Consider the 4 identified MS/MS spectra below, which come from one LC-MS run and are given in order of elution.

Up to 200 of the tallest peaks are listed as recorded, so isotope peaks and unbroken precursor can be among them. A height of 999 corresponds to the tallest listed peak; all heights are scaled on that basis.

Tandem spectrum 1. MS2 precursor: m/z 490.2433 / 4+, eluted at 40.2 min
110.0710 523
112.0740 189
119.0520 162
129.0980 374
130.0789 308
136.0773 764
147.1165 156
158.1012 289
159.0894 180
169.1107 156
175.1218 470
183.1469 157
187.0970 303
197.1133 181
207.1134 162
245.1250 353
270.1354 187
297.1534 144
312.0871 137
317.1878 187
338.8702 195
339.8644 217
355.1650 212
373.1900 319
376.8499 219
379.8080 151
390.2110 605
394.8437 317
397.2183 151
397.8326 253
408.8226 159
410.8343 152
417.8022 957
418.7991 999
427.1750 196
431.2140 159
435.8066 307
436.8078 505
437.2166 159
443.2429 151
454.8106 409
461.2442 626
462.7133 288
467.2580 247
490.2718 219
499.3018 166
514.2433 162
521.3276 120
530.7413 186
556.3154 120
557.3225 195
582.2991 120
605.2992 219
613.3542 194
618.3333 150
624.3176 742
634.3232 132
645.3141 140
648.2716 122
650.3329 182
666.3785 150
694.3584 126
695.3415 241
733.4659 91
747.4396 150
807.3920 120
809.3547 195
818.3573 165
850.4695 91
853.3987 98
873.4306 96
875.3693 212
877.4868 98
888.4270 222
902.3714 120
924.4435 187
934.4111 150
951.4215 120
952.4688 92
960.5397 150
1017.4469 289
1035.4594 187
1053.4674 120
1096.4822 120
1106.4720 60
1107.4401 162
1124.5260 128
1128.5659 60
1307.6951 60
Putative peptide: EWDHREVTAPIYAQSR [high, 90%]
What each peak is:
110.0710,Imm-H
136.0773,Imm-Y
159.0894,Imm-W
175.1218,y1
187.0970,y3-NH3++
245.1250,y2-NH3
373.1900,y3-NH3
390.2110,y3
427.1750,b6++
443.2429,y4-H2O
461.2442,y4
624.3176,y5
934.4111,b7-H2O
1035.4594,b8-H2O
1053.4674,b8
1124.5260,b9

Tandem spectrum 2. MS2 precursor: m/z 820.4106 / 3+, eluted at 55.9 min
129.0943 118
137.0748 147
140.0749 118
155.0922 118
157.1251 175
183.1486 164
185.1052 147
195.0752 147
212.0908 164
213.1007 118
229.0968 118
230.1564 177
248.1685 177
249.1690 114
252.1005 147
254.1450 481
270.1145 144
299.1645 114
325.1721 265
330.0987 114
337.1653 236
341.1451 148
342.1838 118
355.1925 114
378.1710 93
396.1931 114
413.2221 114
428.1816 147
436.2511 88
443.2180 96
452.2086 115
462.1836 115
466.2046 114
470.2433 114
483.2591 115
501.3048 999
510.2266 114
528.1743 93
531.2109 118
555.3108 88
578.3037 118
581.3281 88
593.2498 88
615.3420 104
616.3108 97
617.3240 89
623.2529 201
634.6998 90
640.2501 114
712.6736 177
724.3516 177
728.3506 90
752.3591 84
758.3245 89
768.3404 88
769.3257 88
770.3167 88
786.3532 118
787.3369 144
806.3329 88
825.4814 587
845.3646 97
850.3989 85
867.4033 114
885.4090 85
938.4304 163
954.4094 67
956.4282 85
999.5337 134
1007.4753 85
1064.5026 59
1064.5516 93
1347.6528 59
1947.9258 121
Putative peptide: ETGAQGNQVALNNYSSPLNPGVTK [high, 90%]
What each peak is:
341.1451,b4-H2O
501.3048,y5
615.3420,y6
768.3404,b8-H2O
769.3257,b8-NH3
786.3532,b8
825.4814,y8
867.4033,b9-H2O
885.4090,b9
938.4304,b10-H2O
956.4282,b10
999.5337,y10

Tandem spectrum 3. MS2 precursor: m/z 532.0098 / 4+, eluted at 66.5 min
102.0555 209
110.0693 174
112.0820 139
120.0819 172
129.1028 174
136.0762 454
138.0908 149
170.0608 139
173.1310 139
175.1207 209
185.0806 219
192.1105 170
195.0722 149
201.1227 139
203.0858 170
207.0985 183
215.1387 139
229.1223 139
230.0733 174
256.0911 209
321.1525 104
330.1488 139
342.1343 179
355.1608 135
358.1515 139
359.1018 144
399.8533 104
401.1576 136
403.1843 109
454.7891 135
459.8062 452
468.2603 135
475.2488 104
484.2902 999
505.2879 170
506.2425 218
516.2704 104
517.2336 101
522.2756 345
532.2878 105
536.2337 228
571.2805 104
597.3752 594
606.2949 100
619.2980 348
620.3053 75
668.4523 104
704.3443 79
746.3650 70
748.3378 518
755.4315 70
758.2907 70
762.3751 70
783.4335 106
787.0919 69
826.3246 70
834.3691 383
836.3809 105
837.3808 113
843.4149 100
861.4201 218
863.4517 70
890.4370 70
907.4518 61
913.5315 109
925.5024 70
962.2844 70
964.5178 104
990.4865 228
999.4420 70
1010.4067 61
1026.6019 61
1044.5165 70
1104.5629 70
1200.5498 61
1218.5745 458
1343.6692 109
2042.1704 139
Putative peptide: DNAYTTIKDIELEGSHYR [high, 90%]
What each peak is:
102.0555,Imm-E
110.0693,Imm-H
136.0762,Imm-Y
175.1207,y1
230.0733,b2
321.1525,y2-NH3
475.2488,y3
619.2980,y5
620.3053,y5 iso1
748.3378,y6
843.4149,y7-H2O
861.4201,y7
890.4370,b8-NH3
907.4518,b8
1200.5498,y10-H2O
1218.5745,y10

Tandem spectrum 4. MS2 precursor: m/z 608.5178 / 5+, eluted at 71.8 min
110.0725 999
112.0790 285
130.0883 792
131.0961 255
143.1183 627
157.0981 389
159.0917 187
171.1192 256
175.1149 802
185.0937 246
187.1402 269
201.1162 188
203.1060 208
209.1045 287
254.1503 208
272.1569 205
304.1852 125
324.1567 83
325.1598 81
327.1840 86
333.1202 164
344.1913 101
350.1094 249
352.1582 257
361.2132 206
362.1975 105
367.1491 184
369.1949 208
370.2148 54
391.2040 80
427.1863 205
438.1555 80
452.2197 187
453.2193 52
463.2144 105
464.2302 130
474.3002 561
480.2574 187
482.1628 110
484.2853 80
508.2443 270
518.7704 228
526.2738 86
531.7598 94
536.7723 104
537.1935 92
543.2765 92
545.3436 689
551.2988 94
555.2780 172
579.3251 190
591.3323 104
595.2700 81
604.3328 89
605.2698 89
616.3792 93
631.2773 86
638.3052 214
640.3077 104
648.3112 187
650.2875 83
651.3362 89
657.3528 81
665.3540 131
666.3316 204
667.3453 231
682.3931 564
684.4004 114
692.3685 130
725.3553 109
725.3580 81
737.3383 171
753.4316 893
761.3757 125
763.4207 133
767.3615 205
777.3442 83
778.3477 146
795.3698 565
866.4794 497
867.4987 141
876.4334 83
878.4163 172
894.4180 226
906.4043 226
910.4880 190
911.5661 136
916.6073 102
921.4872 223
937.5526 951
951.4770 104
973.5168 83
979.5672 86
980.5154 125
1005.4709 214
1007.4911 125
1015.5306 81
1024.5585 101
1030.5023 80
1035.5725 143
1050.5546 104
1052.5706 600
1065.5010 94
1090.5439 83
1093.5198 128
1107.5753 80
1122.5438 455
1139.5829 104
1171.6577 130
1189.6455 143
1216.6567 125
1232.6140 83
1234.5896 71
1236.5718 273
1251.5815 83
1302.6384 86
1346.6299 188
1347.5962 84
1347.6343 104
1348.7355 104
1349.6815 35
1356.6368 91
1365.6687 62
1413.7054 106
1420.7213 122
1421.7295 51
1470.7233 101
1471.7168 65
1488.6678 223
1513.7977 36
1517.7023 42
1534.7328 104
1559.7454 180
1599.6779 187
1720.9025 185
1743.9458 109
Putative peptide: TTLGLQPDRPAEEVLDNHDALAHALSVR [high, 90%]
What each peak is:
110.0725,Imm-H
175.1149,y1
185.0937,b2-H2O
203.1060,b2
254.1503,internal-TLG-H2O
272.1569,internal-TLG
344.1913,y3-NH3
361.2132,y3
474.3002,y4
482.1628,internal-DNHD
545.3436,y5
682.3931,y6
753.4316,y7
937.5526,y9
980.5154,y18++
1035.5725,y10-NH3
1052.5706,y10
1189.6455,y11
1513.7977,y14-H2O

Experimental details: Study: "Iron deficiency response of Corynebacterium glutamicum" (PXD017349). The sample material stems from Corynebacterium glutamicum ATCC 13032. Experimental condition: strain: ATCC 13032; genotype: wild type; material: cells; medium: glucose minimal medium; time: late exponential phase; treatment: regular iron; dose: 36 µM iron. The enzyme used for digestion was trypsin. What were the spectra measured on? TripleTOF 6600.